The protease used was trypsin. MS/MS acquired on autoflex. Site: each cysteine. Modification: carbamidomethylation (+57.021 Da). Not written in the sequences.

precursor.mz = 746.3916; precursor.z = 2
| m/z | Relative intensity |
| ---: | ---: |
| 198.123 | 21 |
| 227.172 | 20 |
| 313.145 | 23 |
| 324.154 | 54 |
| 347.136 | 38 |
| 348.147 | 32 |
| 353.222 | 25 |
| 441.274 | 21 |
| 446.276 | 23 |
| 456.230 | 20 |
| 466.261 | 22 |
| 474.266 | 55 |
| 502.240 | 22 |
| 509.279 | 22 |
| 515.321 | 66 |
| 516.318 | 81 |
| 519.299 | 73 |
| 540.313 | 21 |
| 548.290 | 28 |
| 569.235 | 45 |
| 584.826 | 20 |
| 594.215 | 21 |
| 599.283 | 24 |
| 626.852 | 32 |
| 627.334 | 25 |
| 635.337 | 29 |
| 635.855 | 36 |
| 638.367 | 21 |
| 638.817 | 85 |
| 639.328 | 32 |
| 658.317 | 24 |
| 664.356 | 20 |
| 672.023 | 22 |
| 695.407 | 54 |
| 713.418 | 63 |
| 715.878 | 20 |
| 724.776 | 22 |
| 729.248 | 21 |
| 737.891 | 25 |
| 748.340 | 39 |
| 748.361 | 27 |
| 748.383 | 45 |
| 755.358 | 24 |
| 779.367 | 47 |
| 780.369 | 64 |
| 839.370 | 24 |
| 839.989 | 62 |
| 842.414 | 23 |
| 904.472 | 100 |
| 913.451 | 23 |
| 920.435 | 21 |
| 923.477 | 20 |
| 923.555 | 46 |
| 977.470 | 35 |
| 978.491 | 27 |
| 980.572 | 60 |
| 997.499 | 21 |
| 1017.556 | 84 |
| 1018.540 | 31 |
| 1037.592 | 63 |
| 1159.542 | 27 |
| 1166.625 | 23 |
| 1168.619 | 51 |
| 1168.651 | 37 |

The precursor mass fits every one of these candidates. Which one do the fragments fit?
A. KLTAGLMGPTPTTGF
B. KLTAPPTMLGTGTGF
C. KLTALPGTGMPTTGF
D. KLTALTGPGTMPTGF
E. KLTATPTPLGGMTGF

E - KLTATPTPLGGMTGF.

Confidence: 99%
Explained peaks:
m/z 324.154: y3+
m/z 569.235: y6+
m/z 779.367: y8+
m/z 977.470: y10+
m/z 515.321: b5+
m/z 713.418: b7+
m/z 923.555: b9+
m/z 980.572: b10+
m/z 1037.592: b11+
m/z 519.299: b11++
m/z 1168.651: b12+
m/z 584.826: b12++
m/z 635.337: b13++
m/z 695.407: b7-H2O+
m/z 737.891: p-NH3++
m/z 347.136: int GGMT
m/z 466.261: int PTPLG